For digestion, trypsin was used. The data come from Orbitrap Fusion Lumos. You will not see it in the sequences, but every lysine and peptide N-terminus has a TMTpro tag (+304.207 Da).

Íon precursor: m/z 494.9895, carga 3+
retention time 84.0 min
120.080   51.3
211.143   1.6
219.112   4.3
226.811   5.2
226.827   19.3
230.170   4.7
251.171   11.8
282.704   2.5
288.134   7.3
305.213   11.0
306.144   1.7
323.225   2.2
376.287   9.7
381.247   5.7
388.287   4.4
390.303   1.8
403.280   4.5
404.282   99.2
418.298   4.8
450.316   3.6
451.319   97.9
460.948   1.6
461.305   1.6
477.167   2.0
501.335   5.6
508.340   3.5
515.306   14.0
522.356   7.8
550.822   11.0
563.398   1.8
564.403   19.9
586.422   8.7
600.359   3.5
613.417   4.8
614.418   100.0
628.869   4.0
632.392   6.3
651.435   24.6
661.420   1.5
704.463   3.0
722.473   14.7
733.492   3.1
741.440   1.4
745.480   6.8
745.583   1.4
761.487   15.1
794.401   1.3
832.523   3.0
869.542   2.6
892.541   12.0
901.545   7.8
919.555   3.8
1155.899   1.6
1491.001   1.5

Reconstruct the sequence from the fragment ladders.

The 3+ precursor ion, m/z 494.9895, has neutral mass 1481.947 Da.

Start at 19.018 (water plus a proton) and follow the y series from the C-terminus:
y1 451.319: +432.301 = K(+304.21)
y2 564.403: +113.084 = L/I
y3 651.435: +87.032 = S
y4 722.473: +71.038 = A
y5 869.542: +147.069 = F
Spacing between the final y ion and MH+: 613.41 = an open gap

b ions read from the N-terminal end; the starting point is a proton (1.007):
b1 404.282: +403.275 = V with the terminal +304.21
b2 501.335: +97.053 = P
b3 614.418: +113.083 = L/I
b4 761.487: +147.069 = F
b5 832.523: +71.036 = A
b6 919.555: +87.032 = S
The gap from the last b ion to the whole peptide (MH+, less water) is 545.39, which corresponds to a mass that would fit K(+304.21) + L/I

Record: peptide VPIFASIK, matched; mass 1481.947 Da, calculated. Note that the steps do not separate L from I.

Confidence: 0.99
Interpreted peaks:
614.42  b3
404.28  b1
451.32  y1
120.08  imm F
651.44  y3
564.40  y2
761.49  b4
722.47  y4
305.21  cleaved tag
376.29  a1
586.42  a3
901.55  b6-H2O
288.13  int. FAS-H2O
501.34  b2
219.11  int. FA
919.56  b6
733.49  a4
704.46  y4-H2O
832.52  b5
869.54  y5
282.70  y2 2+
306.14  int. FAS
211.14  int. PI